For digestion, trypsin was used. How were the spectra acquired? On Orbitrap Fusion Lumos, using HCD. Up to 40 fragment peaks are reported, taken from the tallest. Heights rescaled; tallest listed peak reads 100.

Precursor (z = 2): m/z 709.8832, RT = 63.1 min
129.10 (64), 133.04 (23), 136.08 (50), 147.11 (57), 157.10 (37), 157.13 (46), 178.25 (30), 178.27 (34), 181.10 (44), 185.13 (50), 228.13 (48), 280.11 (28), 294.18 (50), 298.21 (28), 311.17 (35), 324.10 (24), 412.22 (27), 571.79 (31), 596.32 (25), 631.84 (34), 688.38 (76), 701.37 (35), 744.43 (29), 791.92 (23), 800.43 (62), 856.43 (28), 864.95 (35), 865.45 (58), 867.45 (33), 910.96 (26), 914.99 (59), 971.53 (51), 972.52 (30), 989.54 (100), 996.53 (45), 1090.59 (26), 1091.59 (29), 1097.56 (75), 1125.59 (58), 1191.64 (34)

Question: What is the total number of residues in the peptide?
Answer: Peptide length = 12 residues.

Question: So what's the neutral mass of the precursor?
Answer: 1417.752 Da, i.e. (m/z − 1.00728) × 2.

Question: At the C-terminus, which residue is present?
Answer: K, that is, lysine.

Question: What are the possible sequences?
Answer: (carb)-LATTPVRVDEFK - 0.85

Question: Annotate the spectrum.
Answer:
y8 989.54
a1 129.10
b10 1125.59
y1 147.11
y8-H2O 971.53
y2 294.18
b2 228.13
b1 157.10
precursor-NH3++ 701.37
b3-H2O 311.17
y10 1191.64
y11++ 631.84
y8-NH3 972.52
y9 isotope 1091.59
b4-H2O 412.22
y9 1090.59
y10++ 596.32

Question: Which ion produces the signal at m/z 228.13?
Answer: The ion at m/z 228.13 is b2, corresponding to the first 2 residues (LA), charge 1+.

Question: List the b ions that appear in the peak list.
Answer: b1, b2 and b10.

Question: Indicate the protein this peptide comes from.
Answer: Dimethylglycine dehydrogenase, mitochondrial (Dmgdh, Q9DBT9), residues 130 to 141.